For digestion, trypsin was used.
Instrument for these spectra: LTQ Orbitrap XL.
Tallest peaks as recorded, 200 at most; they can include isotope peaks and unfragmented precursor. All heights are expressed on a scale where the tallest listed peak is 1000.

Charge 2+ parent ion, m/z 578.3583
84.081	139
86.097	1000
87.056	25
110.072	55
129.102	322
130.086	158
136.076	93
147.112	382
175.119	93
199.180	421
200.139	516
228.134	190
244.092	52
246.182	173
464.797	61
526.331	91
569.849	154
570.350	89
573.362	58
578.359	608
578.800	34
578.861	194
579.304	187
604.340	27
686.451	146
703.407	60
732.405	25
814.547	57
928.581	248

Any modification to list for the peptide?
No.

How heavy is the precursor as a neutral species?
1154.702 Da, found by subtracting 1.00728 from the m/z and multiplying the difference by 2.

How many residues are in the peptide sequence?
It contains 10 residues.

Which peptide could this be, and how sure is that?
NLNKLVEVVK
Posterior probability: 0.99

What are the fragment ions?
86.097 = Imm-L/I, 578.359 = parent++, 200.139 = a2+, 147.112 = y1+, 129.102 = y1-H2O+, 928.581 = y8+, 578.861 = parent++ iso1, 228.134 = b2+, 246.182 = y2+, 130.086 = y1-NH3+, 569.849 = parent-NH3++, 686.451 = y6+, 84.081 = Imm-K-NH3, 570.350 = parent-NH3++ iso1, 464.797 = y8++, 573.362 = y5+, 814.547 = y7+, 87.056 = a1+

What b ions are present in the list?
b2.

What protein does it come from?
Acetolactate synthase small subunit (ilvH, Q88DY9), residues 63 to 72.

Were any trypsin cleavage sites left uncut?
Cleavage did not occur after K4; the total is 1.